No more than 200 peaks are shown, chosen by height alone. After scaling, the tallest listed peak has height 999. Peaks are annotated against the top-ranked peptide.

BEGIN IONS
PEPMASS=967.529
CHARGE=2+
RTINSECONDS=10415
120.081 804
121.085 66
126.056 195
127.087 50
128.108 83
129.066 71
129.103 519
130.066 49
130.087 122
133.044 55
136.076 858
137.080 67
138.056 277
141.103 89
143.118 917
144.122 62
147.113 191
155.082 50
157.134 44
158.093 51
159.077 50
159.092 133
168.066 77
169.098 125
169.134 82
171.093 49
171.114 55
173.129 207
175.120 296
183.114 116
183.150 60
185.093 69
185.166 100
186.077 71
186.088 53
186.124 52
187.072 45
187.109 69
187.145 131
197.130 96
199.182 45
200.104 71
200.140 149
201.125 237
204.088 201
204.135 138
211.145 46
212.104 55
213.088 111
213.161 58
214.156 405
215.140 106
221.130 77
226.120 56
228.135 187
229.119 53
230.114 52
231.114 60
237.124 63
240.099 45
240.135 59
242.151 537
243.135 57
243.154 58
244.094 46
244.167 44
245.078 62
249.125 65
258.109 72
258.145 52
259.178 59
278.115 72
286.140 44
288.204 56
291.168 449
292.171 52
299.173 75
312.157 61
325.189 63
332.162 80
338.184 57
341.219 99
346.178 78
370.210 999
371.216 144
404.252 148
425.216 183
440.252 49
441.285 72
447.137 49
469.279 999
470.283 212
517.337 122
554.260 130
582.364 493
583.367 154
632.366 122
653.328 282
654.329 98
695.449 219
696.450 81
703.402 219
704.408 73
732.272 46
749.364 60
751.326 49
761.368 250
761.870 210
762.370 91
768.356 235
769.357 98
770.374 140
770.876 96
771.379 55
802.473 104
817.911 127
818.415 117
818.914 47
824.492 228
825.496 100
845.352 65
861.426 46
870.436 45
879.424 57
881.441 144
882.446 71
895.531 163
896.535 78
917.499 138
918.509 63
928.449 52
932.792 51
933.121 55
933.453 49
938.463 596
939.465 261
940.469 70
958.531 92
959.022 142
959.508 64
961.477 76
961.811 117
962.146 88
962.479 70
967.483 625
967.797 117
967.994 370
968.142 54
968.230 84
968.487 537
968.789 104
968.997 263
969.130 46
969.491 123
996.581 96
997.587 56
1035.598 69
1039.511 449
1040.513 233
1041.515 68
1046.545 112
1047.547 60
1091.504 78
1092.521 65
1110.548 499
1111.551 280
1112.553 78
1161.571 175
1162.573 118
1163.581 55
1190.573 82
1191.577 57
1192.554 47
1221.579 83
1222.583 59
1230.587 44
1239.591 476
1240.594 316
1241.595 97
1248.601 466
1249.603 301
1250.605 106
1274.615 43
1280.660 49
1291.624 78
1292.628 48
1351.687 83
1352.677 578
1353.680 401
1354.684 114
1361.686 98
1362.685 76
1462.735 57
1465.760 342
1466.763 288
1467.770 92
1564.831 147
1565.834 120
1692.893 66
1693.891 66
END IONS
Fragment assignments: 175.12 = y1 +R | 338.18 = y2 +Y | 425.22 = y3 +S | 554.26 = y4 +E | 653.33 = y5 +V | 768.36 = y6 +D | 881.44 = y7 +L | 938.46 = y8 +G | 1039.51 = y9 +T | 1110.55 = y10 +A | 1239.59 = y11 +E | 1352.68 = y12 +L | 1465.76 = y13 +I | 1564.83 = y14 +V | 1692.89 = y15 +Q | 171.11 = b1 +(cam)-I | 242.15 = b2 +A | 370.21 = b3 +Q | 469.28 = b4 +V | 582.36 = b5 +I | 695.45 = b6 +L | 824.49 = b7 +E | 895.53 = b8 +A | 996.58 = b9 +T | 158.09 = y1-NH3 | 751.33 = y6-NH3 | 1221.58 = y11-H2O | 143.12 = a1 | 214.16 = a2 | 441.29 = a4 | 159.08 = internal TG | 185.17 = internal VI-CO | 200.10 = internal AQ | 200.14 = internal QV-CO | 201.13 = internal LD-CO | 212.10 = internal ATG-H2O | 213.16 = internal VI | 215.14 = internal LE-CO | 228.14 = internal QV | 229.12 = internal LD | 230.11 = internal ATG | 243.14 = internal LE | 286.14 = internal GLD | 299.17 = internal AQV | 341.22 = internal QVI | 136.08 = immonium Y | 137.08 = immonium Y iso1 | 144.12 = a1 iso1 | 243.15 = b2 iso1 | 371.22 = b3 iso1 | 470.28 = b4 iso1 | 583.37 = b5 iso1 | 654.33 = y5 iso1 | 696.45 = b6 iso1 | 769.36 = y6 iso1 | 825.50 = b7 iso1 | 882.45 = y7 iso1 | 896.54 = b8 iso1 | 939.47 = y8 iso1 | 940.47 = y8 iso2 | 997.59 = b9 iso1 | 1040.51 = y9 iso1 | 1041.52 = y9 iso2 | 1111.55 = y10 iso1 | 1112.55 = y10 iso2 | 1222.58 = y11-H2O iso1 | 1240.59 = y11 iso1 | 1241.60 = y11 iso2 | 1353.68 = y12 iso1 | 1354.68 = y12 iso2 | 1466.76 = y13 iso1 | 1467.77 = y13 iso2 | 1565.83 = y14 iso1 | 1693.89 = y15 iso1
Proposed peptides:
  (cam)-IAQVILEATGLDVESYR	70%
  another sequence or form	30%
Measured neutral mass: 1933.043 Da

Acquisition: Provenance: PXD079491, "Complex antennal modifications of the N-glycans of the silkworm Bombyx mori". Sample source (organism): Bombyx mori. Sample conditions: extract: HILIC glycopeptide enrichment, trypsin in-solution digest. Enzyme: trypsin. Run on Q Exactive HF, fragmented with HCD.